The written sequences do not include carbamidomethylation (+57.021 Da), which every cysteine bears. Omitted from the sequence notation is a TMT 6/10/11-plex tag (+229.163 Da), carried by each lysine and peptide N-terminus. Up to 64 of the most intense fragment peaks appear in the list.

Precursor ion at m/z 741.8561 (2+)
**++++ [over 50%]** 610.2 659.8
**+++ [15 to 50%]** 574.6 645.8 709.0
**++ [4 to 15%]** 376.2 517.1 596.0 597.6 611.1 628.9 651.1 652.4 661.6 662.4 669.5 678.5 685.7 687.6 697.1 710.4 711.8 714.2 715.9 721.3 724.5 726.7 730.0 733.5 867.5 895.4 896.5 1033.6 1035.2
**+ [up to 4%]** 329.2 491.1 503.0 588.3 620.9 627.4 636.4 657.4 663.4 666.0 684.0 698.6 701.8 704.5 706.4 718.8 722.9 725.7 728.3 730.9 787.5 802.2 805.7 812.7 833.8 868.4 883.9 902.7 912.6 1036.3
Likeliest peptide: NFCPFHDAVF, strong
Mods: only the fixed ones
Protein match: E3 ubiquitin-protein ligase PIB1 (PIB1, Q06651)
Taxon: Saccharomyces cerevisiae
Measured neutral mass: 1481.698 Da
Order not shown by the fragments: N1-F2, P4-F5, H6-D7
Annotated peaks:
b2: 491.1
b7²⁺: 574.6
y5: 588.3
b8²⁺: 610.2
b3: 651.1
b9²⁺: 659.8
b5: 895.4

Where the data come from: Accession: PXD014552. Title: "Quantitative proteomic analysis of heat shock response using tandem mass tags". Sample species: Saccharomyces cerevisiae. Sample conditions: run type: fraction series; method: TMT 2-plex, multinotch SPS-MS3, Orbitrap Fusion; fraction: super-fraction 5. Expect fragment mass errors of up to 0.5 m/z.